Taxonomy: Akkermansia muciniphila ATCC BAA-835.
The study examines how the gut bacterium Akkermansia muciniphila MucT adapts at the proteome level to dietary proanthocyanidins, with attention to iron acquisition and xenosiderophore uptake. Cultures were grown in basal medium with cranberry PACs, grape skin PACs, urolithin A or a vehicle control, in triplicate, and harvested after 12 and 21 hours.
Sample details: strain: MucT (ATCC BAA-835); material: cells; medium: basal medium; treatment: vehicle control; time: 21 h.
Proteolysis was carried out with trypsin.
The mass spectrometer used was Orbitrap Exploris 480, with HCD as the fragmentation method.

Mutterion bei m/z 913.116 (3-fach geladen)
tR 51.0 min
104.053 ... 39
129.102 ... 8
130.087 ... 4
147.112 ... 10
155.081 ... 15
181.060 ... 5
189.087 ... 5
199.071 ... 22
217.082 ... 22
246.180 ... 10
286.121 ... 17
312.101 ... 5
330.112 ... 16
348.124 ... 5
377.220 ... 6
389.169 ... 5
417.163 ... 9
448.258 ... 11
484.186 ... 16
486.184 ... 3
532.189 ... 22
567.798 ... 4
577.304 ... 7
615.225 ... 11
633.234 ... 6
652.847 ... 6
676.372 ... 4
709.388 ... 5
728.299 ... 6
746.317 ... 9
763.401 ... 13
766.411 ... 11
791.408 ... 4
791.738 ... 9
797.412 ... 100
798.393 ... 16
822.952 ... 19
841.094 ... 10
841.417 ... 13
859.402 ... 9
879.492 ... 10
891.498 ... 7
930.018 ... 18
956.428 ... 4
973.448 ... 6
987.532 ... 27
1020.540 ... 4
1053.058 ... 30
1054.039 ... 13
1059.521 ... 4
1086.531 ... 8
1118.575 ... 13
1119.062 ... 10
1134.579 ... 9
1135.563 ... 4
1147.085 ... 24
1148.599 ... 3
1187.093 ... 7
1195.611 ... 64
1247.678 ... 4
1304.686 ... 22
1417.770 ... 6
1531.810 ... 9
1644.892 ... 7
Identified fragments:
ion	m/z
imm M	104.053
y_1-18	129.102
y_1-17	130.087
y_1	147.112
internal PG	155.081
a_2	189.087
b_2-18	199.071
b_2	217.082
y_2	246.180
internal MPG	286.121
b_3-18	330.112
b_3	348.124
y_3	377.220
internal MPGM	417.163
y_4	448.258
b_5-18	484.186
internal PGMMD	532.189
y_10^2	567.798
y_5	577.304
b_6-18	615.225
b_6	633.234
y_12^2	652.847
y_6	676.372
y_13^2	709.388
y_7	763.401
y_14^2	766.411
y_22^3	797.412
y_15^2	822.952
y_16^2	879.492
y_8	891.498
y_17^2	930.018
y_18^2	987.532
y_9	1020.540
y_19^2	1053.058
y_20^2	1118.575
y_10	1134.579
y_21^2	1147.085
y_22-17^2	1187.093
y_22^2	1195.611
y_11	1247.678
y_12	1304.686
y_13	1417.770
y_14	1531.810
y_15	1644.892
Proposed peptide: ESMPGMMDTILNLGLNEKSVEAMVK
Probability correct: 99%
Also possible: -
Chemical formula: C115H197N29O39S4
Theoretical neutral mass: 2736.3206 Da
Backbone bonds with an ion: 23 of 24
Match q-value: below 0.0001
Organism: Akkermansia muciniphila
Observed mass: 2736.326 Da
Order not fixed by the main ion series: E1-S2